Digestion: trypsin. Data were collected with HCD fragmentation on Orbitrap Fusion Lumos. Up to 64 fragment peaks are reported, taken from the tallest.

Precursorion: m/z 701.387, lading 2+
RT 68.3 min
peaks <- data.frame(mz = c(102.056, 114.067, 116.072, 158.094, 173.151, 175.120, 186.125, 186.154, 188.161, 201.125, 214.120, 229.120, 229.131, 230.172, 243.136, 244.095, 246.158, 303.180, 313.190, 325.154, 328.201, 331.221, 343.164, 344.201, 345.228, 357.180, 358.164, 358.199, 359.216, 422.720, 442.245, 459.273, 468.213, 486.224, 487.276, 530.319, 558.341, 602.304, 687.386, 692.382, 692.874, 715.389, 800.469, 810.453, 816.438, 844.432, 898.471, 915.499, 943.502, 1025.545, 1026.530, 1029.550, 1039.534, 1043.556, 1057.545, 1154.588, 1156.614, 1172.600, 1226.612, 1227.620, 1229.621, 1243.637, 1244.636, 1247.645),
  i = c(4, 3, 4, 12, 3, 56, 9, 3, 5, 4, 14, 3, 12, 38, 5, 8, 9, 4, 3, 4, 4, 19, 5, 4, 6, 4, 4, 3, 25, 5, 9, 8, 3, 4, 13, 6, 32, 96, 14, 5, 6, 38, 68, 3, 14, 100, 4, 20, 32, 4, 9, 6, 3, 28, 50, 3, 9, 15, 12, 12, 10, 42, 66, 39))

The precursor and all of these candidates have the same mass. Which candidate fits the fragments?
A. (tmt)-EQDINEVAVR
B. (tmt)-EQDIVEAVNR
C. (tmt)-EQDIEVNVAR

It's C: (tmt)-EQDIEVNVAR. Count of matched b and y ions: 12 for A, 12 for B and 17 for C.

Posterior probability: 0.99
Peak identities: 102.056 [immonium E]; 158.094 [y1-NH3]; 175.120 [y1]; 186.125 [VN-CO internal]; 201.125 [DI-CO internal]; 214.120 [VN internal]; 229.120 [DI internal]; 229.131 [y2-NH3]; 230.172 [tag ion]; 243.136 [IE internal]; 244.095 [QD internal]; 246.158 [y2]; 313.190 [VNV internal]; 325.154 [EVN-H2O internal]; 328.201 [y3-NH3]; 331.221 [a1]; 343.164 [EVN internal]; 345.228 [y3]; 357.180 [QDI internal]; 358.164 [DIE internal]; 359.216 [b1]; 442.245 [y4-NH3]; 459.273 [y4]; 486.224 [QDIE internal]; 487.276 [b2]; 558.341 [y5]; 602.304 [b3]; 687.386 [y6]; 692.382 [prec-H2O(2+)]; 692.874 [prec-NH3(2+)]; 715.389 [b4]; 800.469 [y7]; 816.438 [a5]; 844.432 [b5]; 898.471 [y8-NH3]; 915.499 [y8]; 943.502 [b6]; 1025.545 [y9-H2O]; 1026.530 [y9-NH3]; 1029.550 [a7]; 1039.534 [b7-H2O]; 1043.556 [y9]; 1057.545 [b7]; 1156.614 [b8]